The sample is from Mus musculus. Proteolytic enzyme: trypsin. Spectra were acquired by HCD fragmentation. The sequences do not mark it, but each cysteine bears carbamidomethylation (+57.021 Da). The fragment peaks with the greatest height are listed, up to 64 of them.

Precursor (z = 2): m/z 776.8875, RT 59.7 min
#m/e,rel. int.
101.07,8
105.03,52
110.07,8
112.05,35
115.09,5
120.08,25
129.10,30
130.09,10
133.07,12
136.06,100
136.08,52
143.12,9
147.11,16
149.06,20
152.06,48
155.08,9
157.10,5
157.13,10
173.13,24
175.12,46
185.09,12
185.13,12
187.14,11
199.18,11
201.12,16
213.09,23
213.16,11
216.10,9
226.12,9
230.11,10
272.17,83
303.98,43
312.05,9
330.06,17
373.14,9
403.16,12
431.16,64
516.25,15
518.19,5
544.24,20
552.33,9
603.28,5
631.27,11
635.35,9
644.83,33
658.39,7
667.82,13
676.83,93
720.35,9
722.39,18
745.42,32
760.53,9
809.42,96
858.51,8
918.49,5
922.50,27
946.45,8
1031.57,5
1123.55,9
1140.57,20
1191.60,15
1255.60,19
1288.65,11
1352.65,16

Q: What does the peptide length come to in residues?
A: 13 residues.

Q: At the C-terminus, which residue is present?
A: Arginine (R)

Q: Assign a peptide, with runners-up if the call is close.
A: ISPDW[+31.9898]ISSM[+15.9949]SIIR 0.90

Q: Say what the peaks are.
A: a2 at 173.13, y1 at 175.12, b2 at 201.12, int PDW[+31.9898] at 431.16, int SPDW[+31.9898] at 518.19, int PDW[+31.9898]I at 544.24, a5 at 603.28, b5 at 631.27, y5 at 635.35, y11-CH4SO(2+) at 644.83, y6-CH4SO at 658.39, y11-H2O(2+) at 667.82, y11(2+) at 676.83, y12(2+) at 720.35, y6 at 722.39, y7-CH4SO at 745.42, y7 at 809.42, y8-CH4SO at 858.51, y8 at 922.50, y9-NH3 at 1123.55, y9 at 1140.57, y10-CH4SO at 1191.60, y10 at 1255.60, y11-CH4SO at 1288.65, y11 at 1352.65

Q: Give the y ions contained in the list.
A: y1, y5, y6, y7, y8, y9, y10, y11 and y12.

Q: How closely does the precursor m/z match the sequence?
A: The mass error is +0.1 ppm, as the calculated m/z is 776.8874.

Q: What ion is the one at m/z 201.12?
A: m/z 201.12 corresponds to b2, i.e. the first 2 residues (IS), charge 1+.